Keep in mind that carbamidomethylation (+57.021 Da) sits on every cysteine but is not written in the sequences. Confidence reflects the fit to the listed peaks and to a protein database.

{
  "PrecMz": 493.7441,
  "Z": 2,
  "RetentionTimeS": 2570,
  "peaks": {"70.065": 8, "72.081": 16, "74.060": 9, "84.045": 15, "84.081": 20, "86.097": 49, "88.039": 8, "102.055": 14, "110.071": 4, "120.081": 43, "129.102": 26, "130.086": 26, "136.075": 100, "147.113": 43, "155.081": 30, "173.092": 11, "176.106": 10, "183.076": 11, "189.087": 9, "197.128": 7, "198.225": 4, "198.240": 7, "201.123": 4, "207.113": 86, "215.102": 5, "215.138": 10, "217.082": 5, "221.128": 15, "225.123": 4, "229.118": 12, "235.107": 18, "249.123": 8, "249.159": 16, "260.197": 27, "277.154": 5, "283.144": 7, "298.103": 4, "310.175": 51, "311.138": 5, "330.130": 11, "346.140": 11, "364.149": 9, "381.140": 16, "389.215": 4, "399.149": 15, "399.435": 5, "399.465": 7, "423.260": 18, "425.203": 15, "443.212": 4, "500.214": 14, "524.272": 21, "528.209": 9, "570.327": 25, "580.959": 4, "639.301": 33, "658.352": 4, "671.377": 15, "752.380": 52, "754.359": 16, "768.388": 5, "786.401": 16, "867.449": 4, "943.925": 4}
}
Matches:
1) AYLDVDYK (confident, 98%)
Mass error: -2.0 ppm; Matched intensity: 57%; Bonds covered: 6 of 7; Organism: Schistosoma mansoni; Precursor neutral mass: 985.474 Da; Order not shown by the fragments: A1-Y2
Explained peaks:
147.113	y1
310.175	y2
425.203	y3
524.272	y4
639.301	y5
752.380	y6
235.107	b2
129.102	y1-H2O
130.086	y1-NH3
207.113	a2
201.123	int. LD-CO
215.102	int. DV
229.118	int. LD
249.159	int. YL-CO
277.154	int. YL
330.130	int. DVD
443.212	int. LDVD
72.081	imm V
84.081	imm K-NH3
86.097	imm L/I
88.039	imm D
136.075	imm Y
Probably mixed in: EADTFYLK (2+, m/z 493.75): y2 260.197, y3 423.260, y4 570.327, y5 671.377, y6 786.401

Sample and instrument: Material from Schistosoma mansoni was analysed. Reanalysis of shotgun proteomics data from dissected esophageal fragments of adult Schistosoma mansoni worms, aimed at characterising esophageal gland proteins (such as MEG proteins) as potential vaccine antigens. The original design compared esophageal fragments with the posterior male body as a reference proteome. Sample conditions: material: esophageal fragment of adult worm; time: adult, 45 days after mouse infection. The proteins had been digested by trypsin. Mass spectrometer: Q Exactive HF.